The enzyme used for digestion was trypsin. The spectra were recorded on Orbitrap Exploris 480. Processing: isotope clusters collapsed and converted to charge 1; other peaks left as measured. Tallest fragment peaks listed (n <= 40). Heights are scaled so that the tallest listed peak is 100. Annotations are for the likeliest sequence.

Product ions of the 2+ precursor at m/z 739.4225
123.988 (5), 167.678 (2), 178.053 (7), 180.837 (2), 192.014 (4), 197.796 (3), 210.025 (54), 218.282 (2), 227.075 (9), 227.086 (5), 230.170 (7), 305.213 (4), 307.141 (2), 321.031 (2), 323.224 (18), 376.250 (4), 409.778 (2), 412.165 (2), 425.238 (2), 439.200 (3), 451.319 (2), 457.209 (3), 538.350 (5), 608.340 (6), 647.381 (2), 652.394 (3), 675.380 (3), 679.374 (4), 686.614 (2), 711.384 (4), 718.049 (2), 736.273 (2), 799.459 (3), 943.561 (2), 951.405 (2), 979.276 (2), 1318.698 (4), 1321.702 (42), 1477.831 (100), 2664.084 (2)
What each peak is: 451.319: y1 | 538.350: y2 | 652.394: y3 | 799.459: y4 | 376.250: b1 | 608.340: b3 | 679.374: b4 | 1477.831: p | 305.213: whole tag
Likeliest peptide: (+304.21)-AMTAFNSK(+304.21) (90%)
Molecular formula: C53[13C]14H110N12[15N]4O18S; Calculated mass: 1476.8256 Da; Share of listed intensity explained: 39%; Bond coverage: 6 of 7; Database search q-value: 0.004